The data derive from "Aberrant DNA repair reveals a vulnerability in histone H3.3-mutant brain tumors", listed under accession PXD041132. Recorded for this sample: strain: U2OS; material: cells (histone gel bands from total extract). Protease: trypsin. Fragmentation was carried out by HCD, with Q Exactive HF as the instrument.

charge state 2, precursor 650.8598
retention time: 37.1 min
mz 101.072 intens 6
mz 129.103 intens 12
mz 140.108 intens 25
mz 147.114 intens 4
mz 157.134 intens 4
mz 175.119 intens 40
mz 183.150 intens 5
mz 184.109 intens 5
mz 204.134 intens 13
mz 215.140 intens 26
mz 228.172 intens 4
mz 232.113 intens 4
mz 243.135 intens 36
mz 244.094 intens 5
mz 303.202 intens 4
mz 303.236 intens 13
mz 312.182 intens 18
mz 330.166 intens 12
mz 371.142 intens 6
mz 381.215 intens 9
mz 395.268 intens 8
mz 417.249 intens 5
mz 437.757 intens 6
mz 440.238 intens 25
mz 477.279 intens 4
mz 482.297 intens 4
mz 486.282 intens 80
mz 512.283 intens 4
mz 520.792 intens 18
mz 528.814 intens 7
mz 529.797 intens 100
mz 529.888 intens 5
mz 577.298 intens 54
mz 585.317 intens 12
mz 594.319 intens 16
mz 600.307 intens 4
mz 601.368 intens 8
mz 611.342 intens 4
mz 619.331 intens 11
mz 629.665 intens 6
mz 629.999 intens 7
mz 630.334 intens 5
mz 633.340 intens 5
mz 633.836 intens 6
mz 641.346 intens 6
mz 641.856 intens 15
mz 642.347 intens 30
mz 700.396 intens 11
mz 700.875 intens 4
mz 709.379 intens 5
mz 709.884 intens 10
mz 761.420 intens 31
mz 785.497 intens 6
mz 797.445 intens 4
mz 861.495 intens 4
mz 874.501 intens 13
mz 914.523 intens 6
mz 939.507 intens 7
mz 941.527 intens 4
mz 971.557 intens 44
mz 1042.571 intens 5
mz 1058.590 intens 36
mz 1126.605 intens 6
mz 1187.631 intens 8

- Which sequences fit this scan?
  - IESPLK[Propionyl]HQHR: 90%

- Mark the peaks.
  immonium Q at 101.072, y_1 at 175.119, a_2 at 215.140, b_2 at 243.135, y_2 at 312.182, b_3 at 330.166, y_5++ at 381.215, internal PLK[Propionyl] at 395.268, y_6++ at 437.757, y_3 at 440.238, internal SPLK[Propionyl] at 482.297, y_7++ at 486.282, y_8-H2O++ at 520.792, y_8++ at 529.797, y_4 at 577.298, y_9-H2O++ at 585.317, y_9++ at 594.319, precursor-H2O++ at 641.856, precursor-NH3++ at 642.347, y_5 at 761.420, internal PLK[Propionyl]HQH at 797.445, b_7 at 861.495, y_6 at 874.501, y_7 at 971.557, y_8 at 1058.590, b_9 at 1126.605, y_9 at 1187.631

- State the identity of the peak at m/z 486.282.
  m/z 486.282 = y_7++; the last 7 residues (PLKHQHR), charge 2+.

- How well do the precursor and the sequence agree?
  The error is +0.2 ppm relative to the theoretical m/z of 650.8597.